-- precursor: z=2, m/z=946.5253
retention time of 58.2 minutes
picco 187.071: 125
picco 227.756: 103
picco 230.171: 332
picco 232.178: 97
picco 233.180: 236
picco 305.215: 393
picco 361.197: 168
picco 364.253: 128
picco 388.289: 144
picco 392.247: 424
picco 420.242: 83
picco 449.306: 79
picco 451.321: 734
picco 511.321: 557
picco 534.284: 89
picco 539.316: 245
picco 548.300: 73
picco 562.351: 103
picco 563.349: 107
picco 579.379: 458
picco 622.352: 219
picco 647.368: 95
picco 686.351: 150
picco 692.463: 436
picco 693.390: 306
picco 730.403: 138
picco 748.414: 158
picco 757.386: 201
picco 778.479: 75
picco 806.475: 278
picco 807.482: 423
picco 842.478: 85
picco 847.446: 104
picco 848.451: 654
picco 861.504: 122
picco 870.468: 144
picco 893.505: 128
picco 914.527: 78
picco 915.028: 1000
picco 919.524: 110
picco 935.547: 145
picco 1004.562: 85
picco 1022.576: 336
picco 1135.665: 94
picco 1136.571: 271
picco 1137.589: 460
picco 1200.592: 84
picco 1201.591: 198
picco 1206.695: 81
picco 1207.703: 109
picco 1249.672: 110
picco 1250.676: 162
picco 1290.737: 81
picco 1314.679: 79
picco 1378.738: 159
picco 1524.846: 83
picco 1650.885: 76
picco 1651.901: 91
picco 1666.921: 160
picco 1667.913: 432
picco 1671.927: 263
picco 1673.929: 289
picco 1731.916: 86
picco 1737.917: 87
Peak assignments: 305.22 -> whole tag, 364.25 -> a(1)+, 392.25 -> b(1)+, 451.32 -> y(1)+, 511.32 -> a(2)+, 539.32 -> b(2)+, 562.35 -> y(2)-NH3+, 579.38 -> y(2)+, 622.35 -> b(3)-CH4SO+, 686.35 -> b(3)+, 692.46 -> y(3)+, 693.39 -> b(4)-CH4SO+, 757.39 -> b(4)+, 806.48 -> b(5)-CH4SO+, 807.48 -> y(4)+, 842.48 -> a(5)+, 870.47 -> b(5)+, 893.51 -> b(6)-CH4SO+, 914.53 -> precursor-CH4SO++, 935.55 -> y(5)+, 1004.56 -> y(6)-H2O+, 1022.58 -> y(6)+, 1135.67 -> y(7)+, 1200.59 -> b(8)+, 1206.70 -> y(8)+, 1207.70 -> y(8)+ 13C, 1249.67 -> b(9)-CH4SO+, 1250.68 -> b(9)-CH4SO+ 13C
Top hit: [+304.2071]-SFM[+15.9949]ALSQDIQK[+304.2071] 99%
Modifications: a TMTpro tag on the N-terminus, oxidation on M3 and a TMTpro tag on K11
Formula: C71[13C]14H140N16[15N]4O25S
Intensity explained: 49%
Cleavages seen: 10 of 10
Source protein: Caprin-1 (CAPRIN1, Q14444)
Location: 115-125
Taxon: Homo sapiens

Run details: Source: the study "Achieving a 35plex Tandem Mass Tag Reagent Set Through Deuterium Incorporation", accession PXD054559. The material is from Homo sapiens. Recorded for this sample: material: cells. The proteins were cleaved with trypsin. Fragment ions were generated by HCD.